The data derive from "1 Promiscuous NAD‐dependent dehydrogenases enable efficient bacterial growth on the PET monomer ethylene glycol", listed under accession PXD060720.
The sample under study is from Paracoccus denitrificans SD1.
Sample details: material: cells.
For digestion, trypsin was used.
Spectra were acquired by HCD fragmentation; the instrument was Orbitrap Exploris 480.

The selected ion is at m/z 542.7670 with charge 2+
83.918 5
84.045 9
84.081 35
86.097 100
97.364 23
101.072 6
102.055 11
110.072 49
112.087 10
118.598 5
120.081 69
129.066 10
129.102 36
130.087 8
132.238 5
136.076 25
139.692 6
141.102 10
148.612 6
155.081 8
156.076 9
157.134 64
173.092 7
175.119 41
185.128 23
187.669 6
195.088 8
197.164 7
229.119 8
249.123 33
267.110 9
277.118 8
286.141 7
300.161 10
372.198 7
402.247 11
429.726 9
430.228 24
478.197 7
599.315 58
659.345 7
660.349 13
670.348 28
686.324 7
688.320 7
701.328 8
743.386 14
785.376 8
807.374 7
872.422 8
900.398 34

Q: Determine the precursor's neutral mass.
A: 1083.519 Da, obtained as 2 × (m/z − 1.00728).

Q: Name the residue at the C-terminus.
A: Arginine [R].

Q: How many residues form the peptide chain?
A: Its length is 10 residues.

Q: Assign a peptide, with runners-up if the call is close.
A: ALDDAPPTER (very high)

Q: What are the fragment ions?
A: 84.045 -> immonium E-H2O, 86.097 -> immonium L/I, 102.055 -> immonium E, 112.087 -> immonium R-NH3, 157.134 -> a2, 175.119 -> y1, 185.128 -> b2, 300.161 -> b3, 599.315 -> y5, 670.348 -> y6, 785.376 -> y7, 900.398 -> y8

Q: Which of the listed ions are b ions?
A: b2 and b3.